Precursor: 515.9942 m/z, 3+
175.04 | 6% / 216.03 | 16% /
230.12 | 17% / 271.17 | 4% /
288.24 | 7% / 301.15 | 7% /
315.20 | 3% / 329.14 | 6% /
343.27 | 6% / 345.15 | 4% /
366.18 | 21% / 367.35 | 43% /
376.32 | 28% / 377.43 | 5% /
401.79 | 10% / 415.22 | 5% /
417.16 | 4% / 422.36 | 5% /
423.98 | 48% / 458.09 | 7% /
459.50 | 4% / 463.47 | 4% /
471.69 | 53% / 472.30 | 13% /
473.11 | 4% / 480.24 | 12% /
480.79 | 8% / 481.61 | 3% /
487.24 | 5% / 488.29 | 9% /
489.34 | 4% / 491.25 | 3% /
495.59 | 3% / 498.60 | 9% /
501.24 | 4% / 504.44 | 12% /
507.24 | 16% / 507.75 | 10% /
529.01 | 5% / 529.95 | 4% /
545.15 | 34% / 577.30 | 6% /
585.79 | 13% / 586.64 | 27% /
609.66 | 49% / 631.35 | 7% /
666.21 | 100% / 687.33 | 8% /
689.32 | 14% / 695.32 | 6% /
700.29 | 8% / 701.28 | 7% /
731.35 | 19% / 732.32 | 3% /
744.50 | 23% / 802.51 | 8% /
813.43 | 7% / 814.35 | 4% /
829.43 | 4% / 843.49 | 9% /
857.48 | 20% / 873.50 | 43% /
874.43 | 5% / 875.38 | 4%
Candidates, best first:
1) SQLEEIIK(tmt)K(tmt) - high
Modifications: a TMT 6/10/11-plex tag on K8 and a TMT 6/10/11-plex tag on K9; Molecular formula: C64[13C]8H126N14[15N]2O20; Monoisotopic mass: 1544.9543 Da; Explained intensity: 47%; Protein match: Universal stress protein F (uspF, P0A4P7); Precursor neutral mass: 1544.961 Da; Order taken from the database: S1-Q2
Explained peaks: 376.32 -> y1; 367.35 -> y2(2+); 423.98 -> y3(2+); 480.24 -> y4(2+); 545.15 -> y5(2+); 609.66 -> y6(2+); 666.21 -> y7(2+); 216.03 -> b2; 329.14 -> b3; 458.09 -> b4; 230.12 -> b4(2+); 700.29 -> b6; 813.43 -> b7; 585.79 -> b8(2+); 301.15 -> a3; 377.43 -> y1 isotope; 814.35 -> b7 isotope

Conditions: The sample material stems from Escherichia coli. Experimental condition: strain: DH5-alpha; material: cell lysate digest; medium: LB broth. Protease: trypsin. Setup: Orbitrap Fusion, CID. Fragment tolerance: 0.5 m/z.